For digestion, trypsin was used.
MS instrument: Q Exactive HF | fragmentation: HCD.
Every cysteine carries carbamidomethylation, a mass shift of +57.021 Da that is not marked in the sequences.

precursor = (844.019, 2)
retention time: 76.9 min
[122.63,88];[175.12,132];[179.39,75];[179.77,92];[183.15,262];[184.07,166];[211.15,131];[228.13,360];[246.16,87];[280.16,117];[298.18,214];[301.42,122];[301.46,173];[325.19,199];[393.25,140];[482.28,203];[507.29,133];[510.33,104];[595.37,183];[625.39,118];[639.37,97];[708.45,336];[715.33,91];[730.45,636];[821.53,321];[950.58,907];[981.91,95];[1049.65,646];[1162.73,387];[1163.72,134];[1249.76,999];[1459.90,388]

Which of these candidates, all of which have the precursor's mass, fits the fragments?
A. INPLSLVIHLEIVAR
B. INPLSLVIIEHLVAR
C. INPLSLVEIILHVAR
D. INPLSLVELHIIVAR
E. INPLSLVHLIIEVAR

C, INPLSLVEIILHVAR.

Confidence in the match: 99%
Fragment matches:
175.12: y1
246.16: y2
482.28: y4
595.37: y5
708.45: y6
821.53: y7
950.58: y8
1049.65: y9
1162.73: y10
1249.76: y11
625.39: y11++
1459.90: y13
730.45: y13++
228.13: b2
325.19: b3
507.29: b5-H2O
183.15: internal-PL-CO
211.15: internal-PL
280.16: internal-PLS-H2O
298.18: internal-PLS
510.33: internal-PLSLV
639.37: internal-PLSLVE